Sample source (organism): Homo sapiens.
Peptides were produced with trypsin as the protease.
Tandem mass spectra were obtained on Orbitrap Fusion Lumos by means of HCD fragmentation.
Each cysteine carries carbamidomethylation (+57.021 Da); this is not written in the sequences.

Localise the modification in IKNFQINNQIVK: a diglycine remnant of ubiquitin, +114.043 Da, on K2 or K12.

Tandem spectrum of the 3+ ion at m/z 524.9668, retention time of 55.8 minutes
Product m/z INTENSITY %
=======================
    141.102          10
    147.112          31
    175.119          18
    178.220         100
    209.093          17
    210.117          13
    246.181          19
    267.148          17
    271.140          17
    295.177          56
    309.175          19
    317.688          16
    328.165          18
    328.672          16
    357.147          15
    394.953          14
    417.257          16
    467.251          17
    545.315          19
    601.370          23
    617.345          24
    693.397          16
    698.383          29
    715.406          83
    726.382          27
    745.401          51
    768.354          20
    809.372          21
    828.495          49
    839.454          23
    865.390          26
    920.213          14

IK(+114.04)NFQINNQIVK, with K2 as the site. K2, not K12, is consistent with y1 at 147.112, b5 at 745.401 and y7 at 828.495.

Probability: 0.99
Fragment assignments: 147.112 = y1, 246.181 = y2, 309.175 = b4++, 601.370 = y5, 617.345 = b4, 698.383 = y6-NH3, 715.406 = y6, 745.401 = b5, 828.495 = y7